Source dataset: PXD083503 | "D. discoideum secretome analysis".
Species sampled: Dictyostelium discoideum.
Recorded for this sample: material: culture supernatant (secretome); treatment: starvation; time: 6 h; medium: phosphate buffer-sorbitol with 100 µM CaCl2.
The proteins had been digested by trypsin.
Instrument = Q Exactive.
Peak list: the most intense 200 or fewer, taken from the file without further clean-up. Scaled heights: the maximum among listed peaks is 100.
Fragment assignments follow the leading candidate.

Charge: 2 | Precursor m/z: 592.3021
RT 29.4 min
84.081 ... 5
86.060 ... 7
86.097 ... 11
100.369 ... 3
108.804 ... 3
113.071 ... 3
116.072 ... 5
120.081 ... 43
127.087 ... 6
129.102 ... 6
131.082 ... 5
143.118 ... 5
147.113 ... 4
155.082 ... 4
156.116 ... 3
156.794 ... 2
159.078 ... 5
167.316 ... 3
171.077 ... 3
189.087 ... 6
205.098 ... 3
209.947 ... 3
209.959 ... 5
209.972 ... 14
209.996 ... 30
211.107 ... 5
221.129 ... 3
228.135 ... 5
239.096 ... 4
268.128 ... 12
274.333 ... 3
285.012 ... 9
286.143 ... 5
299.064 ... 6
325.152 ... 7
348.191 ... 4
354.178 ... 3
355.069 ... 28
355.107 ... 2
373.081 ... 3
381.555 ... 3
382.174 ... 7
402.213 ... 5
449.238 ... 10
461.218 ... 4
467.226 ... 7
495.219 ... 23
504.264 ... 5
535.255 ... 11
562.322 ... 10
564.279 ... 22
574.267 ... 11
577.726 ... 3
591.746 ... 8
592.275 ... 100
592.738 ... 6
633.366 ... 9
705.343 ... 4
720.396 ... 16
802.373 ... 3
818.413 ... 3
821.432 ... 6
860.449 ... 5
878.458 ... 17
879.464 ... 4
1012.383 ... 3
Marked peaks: 84.081 imm K-NH3, 86.097 imm L/I, 120.081 imm F, 129.102 y1-H2O, 131.082 a2, 147.113 y1, 159.078 b2, 348.191 y3, 402.213 y8-H2O^2+, 449.238 y4, 504.264 y10-H2O^2+, 562.322 y5, 633.366 y6, 720.396 y7, 818.413 b9-H2O, 821.432 y8, 860.449 y9-H2O, 878.458 y9, 879.464 y9 iso1
Proposed sequence: GTFGTSALTNSK [99%]
Precursor mass error: +1.3 ppm | Intensity explained: 29% | Bonds covered: 9 of 11 | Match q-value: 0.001 | Protein: Uncharacterized transmembrane protein DDB_G0282061 (DDB_G0282061, Q54T09) | Position in protein: 35-46 | Order not fixed by the main ion series: G1-T2, N10-S11